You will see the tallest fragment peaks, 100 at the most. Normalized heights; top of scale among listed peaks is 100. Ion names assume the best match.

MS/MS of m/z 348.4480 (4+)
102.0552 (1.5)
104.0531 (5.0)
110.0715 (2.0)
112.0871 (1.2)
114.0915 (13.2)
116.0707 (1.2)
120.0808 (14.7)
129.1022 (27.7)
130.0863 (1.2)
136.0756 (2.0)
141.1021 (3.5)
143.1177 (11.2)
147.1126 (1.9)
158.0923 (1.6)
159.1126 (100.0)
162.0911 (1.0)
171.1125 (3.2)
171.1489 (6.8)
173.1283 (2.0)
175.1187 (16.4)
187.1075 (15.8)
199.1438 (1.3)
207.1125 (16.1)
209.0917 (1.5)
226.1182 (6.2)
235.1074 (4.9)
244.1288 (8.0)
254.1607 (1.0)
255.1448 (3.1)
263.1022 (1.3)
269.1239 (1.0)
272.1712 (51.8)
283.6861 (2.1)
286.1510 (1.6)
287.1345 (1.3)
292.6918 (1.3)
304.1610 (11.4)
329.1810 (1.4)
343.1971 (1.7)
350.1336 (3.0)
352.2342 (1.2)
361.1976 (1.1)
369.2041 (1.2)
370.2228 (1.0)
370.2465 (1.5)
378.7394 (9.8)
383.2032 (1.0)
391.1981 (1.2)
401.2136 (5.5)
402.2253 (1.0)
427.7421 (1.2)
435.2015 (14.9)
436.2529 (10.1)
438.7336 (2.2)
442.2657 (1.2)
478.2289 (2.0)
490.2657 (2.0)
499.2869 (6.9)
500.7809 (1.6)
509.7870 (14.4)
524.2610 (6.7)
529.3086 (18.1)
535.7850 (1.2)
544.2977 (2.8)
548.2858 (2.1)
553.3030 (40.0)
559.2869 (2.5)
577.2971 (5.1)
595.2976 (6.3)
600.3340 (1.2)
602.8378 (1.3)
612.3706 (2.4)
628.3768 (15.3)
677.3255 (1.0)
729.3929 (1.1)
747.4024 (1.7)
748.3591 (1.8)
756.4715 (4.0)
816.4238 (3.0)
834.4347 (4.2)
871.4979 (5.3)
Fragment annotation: immonium E = 102.0552 | immonium R-NH3 = 112.0871 | immonium F = 120.0808 | y1-NH3 = 158.0923 | a2 = 159.1126 | internal VV-CO = 171.1489 | y1 = 175.1187 | b2 = 187.1075 | internal VV = 199.1438 | internal SF-CO = 207.1125 | internal SF = 235.1074 | internal DK = 244.1288 | y2-H2O = 254.1607 | y2-NH3 = 255.1448 | internal FD = 263.1022 | y2 = 272.1712 | internal DKV = 343.1971 | internal SFD = 350.1336 | y9³⁺ = 369.2041 | y6-NH3²⁺ = 370.2228 | y6²⁺ = 378.7394 | y3-H2O = 383.2032 | internal FDK = 391.1981 | y3 = 401.2136 | y10³⁺ = 402.2253 | y7-NH3²⁺ = 427.7421 | y7²⁺ = 436.2529 | internal SFDK = 478.2289 | internal FDKV = 490.2657 | y8-H2O²⁺ = 500.7809 | y8²⁺ = 509.7870 | y4 = 529.3086 | y9-H2O²⁺ = 544.2977 | y9²⁺ = 553.3030 | y10²⁺ = 602.8378 | y5 = 628.3768 | y6 = 756.4715 | y7 = 871.4979
Match: SVVSFDKVKEPR
Probability correct: 99%
Alternative assignments: none
Mods: none | Elemental formula: C62H103N17O19 | Calculated monoisotopic mass: 1389.7616 Da | Precursor error: +0.9 ppm | Backbone bonds with an ion: 10 of 11 | From protein: Scaffold attachment factor B1 (SAFB, Q15424) | Protein's organism: Homo sapiens | Measured neutral mass: 1389.763 Da | Residues whose order the peaks leave open: S1-V2

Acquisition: The sample under study is from Homo sapiens. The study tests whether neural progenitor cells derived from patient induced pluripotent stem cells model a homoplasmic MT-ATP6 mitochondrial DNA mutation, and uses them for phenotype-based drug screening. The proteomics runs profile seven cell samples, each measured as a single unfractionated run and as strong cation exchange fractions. Protease: trypsin. Method used for fragmentation: HCD.